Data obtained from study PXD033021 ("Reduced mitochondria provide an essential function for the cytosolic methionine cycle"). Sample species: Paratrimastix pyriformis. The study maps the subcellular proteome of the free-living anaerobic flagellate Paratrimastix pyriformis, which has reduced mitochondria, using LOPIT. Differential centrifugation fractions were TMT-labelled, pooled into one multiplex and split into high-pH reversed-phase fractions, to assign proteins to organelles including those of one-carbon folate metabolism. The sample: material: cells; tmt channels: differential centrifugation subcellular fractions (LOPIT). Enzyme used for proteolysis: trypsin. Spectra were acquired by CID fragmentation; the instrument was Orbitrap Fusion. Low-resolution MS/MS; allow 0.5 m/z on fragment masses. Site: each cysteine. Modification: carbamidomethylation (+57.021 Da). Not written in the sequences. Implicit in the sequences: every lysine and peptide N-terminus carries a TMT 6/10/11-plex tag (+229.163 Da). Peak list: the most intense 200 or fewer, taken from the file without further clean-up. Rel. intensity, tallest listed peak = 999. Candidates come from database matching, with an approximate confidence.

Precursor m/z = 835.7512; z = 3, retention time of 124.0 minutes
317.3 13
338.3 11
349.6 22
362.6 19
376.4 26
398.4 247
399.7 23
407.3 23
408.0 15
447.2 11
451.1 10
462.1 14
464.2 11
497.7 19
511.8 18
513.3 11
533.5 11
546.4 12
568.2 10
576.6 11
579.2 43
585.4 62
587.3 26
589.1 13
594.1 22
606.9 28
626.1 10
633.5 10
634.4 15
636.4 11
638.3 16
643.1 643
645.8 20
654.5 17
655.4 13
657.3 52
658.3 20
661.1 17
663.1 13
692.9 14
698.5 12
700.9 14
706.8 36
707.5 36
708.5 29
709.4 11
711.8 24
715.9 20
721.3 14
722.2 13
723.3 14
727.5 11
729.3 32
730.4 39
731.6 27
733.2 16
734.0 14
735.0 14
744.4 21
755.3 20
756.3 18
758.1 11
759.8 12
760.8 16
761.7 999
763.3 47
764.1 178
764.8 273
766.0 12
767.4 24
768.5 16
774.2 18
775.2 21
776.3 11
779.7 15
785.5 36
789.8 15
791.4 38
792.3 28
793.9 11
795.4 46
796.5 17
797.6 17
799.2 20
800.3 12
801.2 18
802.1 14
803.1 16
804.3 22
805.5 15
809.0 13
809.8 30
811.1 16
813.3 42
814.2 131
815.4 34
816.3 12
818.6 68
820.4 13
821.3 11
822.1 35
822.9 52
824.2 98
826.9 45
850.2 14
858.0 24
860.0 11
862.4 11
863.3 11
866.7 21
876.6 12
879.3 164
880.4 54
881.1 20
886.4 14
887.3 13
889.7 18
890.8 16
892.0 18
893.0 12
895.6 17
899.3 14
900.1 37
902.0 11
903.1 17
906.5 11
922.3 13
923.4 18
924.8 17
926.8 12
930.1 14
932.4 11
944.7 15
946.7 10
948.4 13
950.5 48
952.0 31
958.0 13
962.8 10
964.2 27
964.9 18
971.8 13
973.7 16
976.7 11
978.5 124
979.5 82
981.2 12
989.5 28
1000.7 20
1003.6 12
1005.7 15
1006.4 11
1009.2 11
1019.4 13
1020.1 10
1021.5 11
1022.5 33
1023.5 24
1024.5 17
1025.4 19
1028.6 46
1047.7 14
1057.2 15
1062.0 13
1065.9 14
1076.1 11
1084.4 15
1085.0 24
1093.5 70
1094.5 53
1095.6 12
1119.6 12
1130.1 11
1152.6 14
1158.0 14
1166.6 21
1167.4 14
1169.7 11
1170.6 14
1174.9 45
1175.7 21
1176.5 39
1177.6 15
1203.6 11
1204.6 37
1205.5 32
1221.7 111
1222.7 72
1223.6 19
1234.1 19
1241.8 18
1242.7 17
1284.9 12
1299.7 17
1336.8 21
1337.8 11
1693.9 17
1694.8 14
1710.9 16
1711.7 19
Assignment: FRFDQVFDQDVGNEQIYR
Confidence: very strong, 99%
Other candidates: nothing close
Modifications: only the fixed ones; Elemental formula: C110[13C]4H166N29[15N]O34; Monoisotopic mass: 2504.2287 Da; Precursor error: +1.2 ppm; Matched intensity: 35%; Bond coverage: 8 of 17; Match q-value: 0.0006; Species: Paratrimastix pyriformis; Measured neutral mass: 2504.232 Da
Annotation:
b4++	398.4
y4	579.2
b7++	585.4
b8++	643.1
b9++	706.8
b10++	764.8
b4	795.4
b4 isotope	796.5
y6-H2O	804.3
y6-H2O isotope	805.5
b11++	814.2
y7	879.3
y7 isotope	880.4
b14++	964.2
y8	978.5
y8 isotope	979.5
b6	1022.5
b6 isotope	1023.5
y9	1093.5
y9 isotope	1094.5
y10	1221.7
y10 isotope	1222.7
y11	1336.8
y11 isotope	1337.8